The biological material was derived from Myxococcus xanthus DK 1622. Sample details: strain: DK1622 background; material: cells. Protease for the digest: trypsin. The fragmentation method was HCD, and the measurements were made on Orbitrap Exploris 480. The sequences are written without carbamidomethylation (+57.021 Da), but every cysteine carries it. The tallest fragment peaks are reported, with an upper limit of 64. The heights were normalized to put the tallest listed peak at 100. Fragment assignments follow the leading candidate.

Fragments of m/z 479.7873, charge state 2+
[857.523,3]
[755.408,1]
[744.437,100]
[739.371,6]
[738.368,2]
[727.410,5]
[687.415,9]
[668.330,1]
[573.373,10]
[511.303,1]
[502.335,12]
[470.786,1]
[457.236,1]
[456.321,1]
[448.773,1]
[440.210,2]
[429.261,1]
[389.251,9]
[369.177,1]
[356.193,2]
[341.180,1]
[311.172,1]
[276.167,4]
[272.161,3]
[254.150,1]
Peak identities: b3-H2O at 254.15, b3 at 272.16, y2 at 276.17, LGNA internal at 356.19, b4-NH3 at 369.18, y3 at 389.25, y8^2 at 429.26, b5-NH3 at 440.21, b5 at 457.24, parent-H2O^2 at 470.79, y4 at 502.34, y5 at 573.37, y6 at 687.42, y7-NH3 at 727.41, y7 at 744.44, y8 at 857.52
ID: TLGNALLTR [high, 99%]
Modified residues: none
Formula: C41H75N13O13
Theoretical neutral mass: 957.5607 Da
Mass error: -0.7 ppm
Intensity explained: 90%
Measured neutral mass: 957.560 Da
Specificity: one end was not made by the enzyme
Residues whose order the peaks leave open: T8-R9